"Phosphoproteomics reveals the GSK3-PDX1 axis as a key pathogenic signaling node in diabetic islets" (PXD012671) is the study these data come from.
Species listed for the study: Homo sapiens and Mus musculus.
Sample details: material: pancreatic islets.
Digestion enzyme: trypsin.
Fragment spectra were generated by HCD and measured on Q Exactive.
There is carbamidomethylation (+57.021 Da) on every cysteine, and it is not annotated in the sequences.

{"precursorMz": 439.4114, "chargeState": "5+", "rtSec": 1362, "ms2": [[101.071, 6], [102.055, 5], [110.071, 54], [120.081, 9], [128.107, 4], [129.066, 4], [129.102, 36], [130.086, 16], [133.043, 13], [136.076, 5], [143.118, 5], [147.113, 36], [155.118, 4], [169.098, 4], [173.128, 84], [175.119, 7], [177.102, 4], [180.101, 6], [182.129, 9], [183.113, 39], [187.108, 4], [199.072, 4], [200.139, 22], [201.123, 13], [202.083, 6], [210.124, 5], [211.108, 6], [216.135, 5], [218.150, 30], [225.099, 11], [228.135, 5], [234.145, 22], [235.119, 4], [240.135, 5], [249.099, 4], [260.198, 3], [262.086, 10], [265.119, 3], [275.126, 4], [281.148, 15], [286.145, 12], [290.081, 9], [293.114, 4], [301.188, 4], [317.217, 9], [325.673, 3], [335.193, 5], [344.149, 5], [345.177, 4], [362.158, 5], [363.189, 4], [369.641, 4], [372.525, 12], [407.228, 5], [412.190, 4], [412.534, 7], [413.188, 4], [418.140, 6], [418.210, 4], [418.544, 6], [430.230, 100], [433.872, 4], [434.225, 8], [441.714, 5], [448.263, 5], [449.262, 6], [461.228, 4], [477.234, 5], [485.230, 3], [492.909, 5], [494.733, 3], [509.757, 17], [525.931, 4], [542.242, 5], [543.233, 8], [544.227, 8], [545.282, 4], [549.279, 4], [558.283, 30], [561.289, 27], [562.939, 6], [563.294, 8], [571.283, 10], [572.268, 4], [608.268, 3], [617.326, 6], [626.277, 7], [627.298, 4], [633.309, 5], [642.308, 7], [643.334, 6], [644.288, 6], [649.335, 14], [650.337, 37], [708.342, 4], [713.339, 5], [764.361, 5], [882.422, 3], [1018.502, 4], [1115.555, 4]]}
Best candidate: SLCEQVSHHPPAAAHHAESK - medium, 70%; SICEQVSHHPPAAAHHAESK - very low, 30%
Mass alone cannot separate the I and L versions.
Annotation (best match): 173.128 a2; 110.071 immonium H; 183.113 b2-H2O; 147.113 y1; 129.102 y1-H2O; 558.283 y11++; 234.145 y2; 509.757 y10++; 130.086 y1-NH3; 201.123 b2; 133.043 immonium C(cam); 286.145 y5++; 372.525 y11+++; 571.283 y5; 434.225 y4; 418.140 CEQ internal; 101.071 immonium Q; 418.544 y12+++ iso1; 344.149 SHH-H2O internal; 362.158 SHH internal; 102.055 immonium E; 216.135 y2-H2O; 492.909 y14+++; 240.135 PAA internal; 525.931 y15+++; 1018.502 y10; 545.282 PPAAAH internal; 549.279 y11-H2O++; 1115.555 y11; 461.228 y9++; 418.210 y12+++; 708.342 y6; 345.177 y3-H2O; 363.189 y3